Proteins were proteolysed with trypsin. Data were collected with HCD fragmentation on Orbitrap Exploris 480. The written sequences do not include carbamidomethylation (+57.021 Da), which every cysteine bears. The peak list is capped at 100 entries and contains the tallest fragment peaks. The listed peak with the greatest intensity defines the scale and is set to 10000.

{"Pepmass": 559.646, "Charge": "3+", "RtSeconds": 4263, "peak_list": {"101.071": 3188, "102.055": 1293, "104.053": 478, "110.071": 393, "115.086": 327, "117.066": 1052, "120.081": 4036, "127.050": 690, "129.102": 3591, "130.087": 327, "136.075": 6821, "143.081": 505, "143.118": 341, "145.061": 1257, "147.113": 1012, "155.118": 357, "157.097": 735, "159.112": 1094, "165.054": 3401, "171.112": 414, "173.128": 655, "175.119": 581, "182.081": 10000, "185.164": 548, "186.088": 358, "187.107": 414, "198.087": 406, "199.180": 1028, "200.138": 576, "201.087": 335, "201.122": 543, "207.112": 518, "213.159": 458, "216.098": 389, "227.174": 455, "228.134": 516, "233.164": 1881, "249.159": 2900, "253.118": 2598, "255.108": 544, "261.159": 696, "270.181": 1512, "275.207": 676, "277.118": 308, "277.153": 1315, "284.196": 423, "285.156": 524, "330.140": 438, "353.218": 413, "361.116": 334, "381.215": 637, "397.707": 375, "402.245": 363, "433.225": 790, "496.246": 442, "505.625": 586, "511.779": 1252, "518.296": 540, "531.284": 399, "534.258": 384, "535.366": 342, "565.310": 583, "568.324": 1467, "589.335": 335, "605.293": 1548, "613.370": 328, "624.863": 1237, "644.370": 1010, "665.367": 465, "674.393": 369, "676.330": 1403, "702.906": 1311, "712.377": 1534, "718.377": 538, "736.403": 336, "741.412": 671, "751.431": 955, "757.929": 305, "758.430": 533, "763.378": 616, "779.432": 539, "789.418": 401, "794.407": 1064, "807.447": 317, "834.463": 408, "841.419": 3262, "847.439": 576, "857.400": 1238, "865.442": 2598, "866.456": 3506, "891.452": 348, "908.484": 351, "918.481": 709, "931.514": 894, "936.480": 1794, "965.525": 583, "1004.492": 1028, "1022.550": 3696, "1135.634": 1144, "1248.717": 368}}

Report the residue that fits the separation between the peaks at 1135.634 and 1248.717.
The residue matching the gap of 113.083 is leucine or isoleucine (L/I), residue mass 113.084.

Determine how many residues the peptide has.
16 amino acid residues.

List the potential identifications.
GSQGVLLGVDSEFIKK
Estimated confidence: confident

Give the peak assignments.
y1: 147.113
y2: 275.207
y6: 751.431
y7: 866.456
y8: 965.525
y9: 1022.550
y9++: 511.779
y10: 1135.634
y10++: 568.324
y11: 1248.717
y11++: 624.863
y12++: 674.393
y13++: 702.906
b2: 145.061
b4: 330.140
y1-H2O: 129.102
y1-NH3: 130.087
y14-H2O++: 757.929
y14-NH3++: 758.430
b2-H2O: 127.050
b3-H2O: 255.108
b10-H2O: 908.484
a2: 117.066
int. GVL: 270.181
int. LLG: 284.196
int. QGV: 285.156
imm(Q): 101.071
imm(E): 102.055
imm(F): 120.081
Probably mixed in: FLKEFEAAY/2 at m/z 559.28, with y1 182.081, y2 253.118, b2 261.159, b4 518.296, b5 665.367, b6 794.407, y7 857.400, b7 865.442, b8 936.480